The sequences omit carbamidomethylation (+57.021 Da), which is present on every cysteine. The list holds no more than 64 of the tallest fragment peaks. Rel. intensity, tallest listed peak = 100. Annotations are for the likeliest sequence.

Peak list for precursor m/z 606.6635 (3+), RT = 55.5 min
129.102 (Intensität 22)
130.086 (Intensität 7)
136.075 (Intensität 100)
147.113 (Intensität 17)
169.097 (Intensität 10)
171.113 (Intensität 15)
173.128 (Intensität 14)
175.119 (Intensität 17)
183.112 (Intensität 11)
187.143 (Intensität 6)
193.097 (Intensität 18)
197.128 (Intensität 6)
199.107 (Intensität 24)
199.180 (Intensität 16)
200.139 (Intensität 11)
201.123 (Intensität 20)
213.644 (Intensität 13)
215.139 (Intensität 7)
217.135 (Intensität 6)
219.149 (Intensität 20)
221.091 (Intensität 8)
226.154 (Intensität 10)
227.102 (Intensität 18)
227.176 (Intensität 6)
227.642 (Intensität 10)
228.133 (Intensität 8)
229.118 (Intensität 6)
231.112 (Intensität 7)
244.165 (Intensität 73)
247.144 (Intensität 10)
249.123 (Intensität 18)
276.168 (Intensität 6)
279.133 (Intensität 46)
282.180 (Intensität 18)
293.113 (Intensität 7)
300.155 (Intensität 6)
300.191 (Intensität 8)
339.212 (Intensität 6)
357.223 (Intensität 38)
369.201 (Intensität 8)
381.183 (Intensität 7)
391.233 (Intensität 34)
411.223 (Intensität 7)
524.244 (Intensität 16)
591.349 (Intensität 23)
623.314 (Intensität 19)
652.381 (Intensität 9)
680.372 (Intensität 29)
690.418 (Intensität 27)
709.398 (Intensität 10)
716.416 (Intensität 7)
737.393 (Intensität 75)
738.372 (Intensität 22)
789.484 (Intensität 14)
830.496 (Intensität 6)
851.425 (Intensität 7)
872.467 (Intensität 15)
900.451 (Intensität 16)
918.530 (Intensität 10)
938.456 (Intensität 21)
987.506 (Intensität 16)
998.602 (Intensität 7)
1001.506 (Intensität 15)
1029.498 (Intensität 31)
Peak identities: y1 (147.113) | y2 (244.165) | y3 (391.233) | y5 (591.349) | y6 (690.418) | y7 (789.484) | y8 (918.530) | b3 (357.223) | b4 2+ (227.642) | b5 2+ (276.168) | b6 (680.372) | b7 (737.393) | b7 2+ (369.201) | b8 (900.451) | b9 (1029.498) | y1-H2O (129.102) | y1-NH3 (130.086) | y2-H2O (226.154) | b3-H2O (339.212) | a6 (652.381) | a7 (709.398) | a8 (872.467) | a9 (1001.506) | internal TP-CO (171.113) | internal VT-CO (173.128) | internal VT-H2O (183.112) | internal GY-CO (193.097) | internal TP (199.107) | internal VT (201.123) | internal VF-CO (219.149) | internal GY (221.091) | internal PE (227.102) | internal EV (229.118) | internal VF (247.144) | internal VVT-H2O (282.180) | internal YE (293.113) | internal VVT (300.191) | imm(Y) (136.075)
Call: RVTPPEGYEVVTVFPK (99%)
Modified residues: none
Monoisotopic mass: 1816.9723 Da
Precursor error: -2.0 ppm
Matched intensity: 72%
Bonds covered: 12 of 15
From protein: PDZ and LIM domain protein 1 (PDLIM1, O00151)
Position in protein: 314-329
Measured neutral mass: 1816.969 Da
Order not shown by the fragments: R1-T3, T12-V13

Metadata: The sample was prepared from Homo sapiens. Conditions of this sample: clinical group: rheumatoid arthritis; material: CD8+ T cells; treatment: tocilizumab; time: 4 months; method: LC-MS/MS Q Exactive. How were the ions fragmented? By HCD.